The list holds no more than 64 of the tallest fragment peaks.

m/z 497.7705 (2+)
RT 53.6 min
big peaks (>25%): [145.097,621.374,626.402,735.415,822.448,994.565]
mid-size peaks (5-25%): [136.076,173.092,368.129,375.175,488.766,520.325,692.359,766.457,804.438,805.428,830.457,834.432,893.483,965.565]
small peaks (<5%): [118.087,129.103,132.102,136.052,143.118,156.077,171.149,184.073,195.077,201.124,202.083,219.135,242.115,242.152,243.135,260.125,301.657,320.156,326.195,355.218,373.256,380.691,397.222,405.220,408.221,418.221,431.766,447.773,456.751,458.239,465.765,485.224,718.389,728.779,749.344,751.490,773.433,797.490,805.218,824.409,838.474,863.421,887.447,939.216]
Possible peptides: {"TASNTFRVV": "very high"}
Calculated monoisotopic mass: 993.5243 Da; Matched intensity: 55%; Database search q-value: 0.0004; Species: Homo sapiens
Labelled peaks:
- 118.087: y1
- 373.256: y3
- 520.325: y4
- 621.374: y5
- 735.415: y6
- 822.448: y7
- 893.483: y8
- 173.092: b2
- 260.125: b3
- 718.389: y6-NH3
- 804.438: y7-H2O
- 805.428: y7-NH3
- 242.115: b3-H2O
- 380.691: b7-H2O^2
- 145.097: a2
- 488.766: precursor-H2O^2
- 184.073: internal SN-H2O
- 202.083: internal SN
Likely also present: YGM(ox)PRQIL, charge 2, m/z 497.26; its peaks: y1 132.102, b3 368.129, y5 626.402, b6 749.344, y6 773.433, y7 830.457

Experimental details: The sample was prepared from Homo sapiens. Conditions of this sample: material: primary tumor tissue (colon); clinical group: colorectal signet ring cell carcinoma; extract: HLA class I peptides (W6/32 immunoprecipitation). Which protease was used? None; the peptides were measured undigested. The measurements were made on Orbitrap Ascend.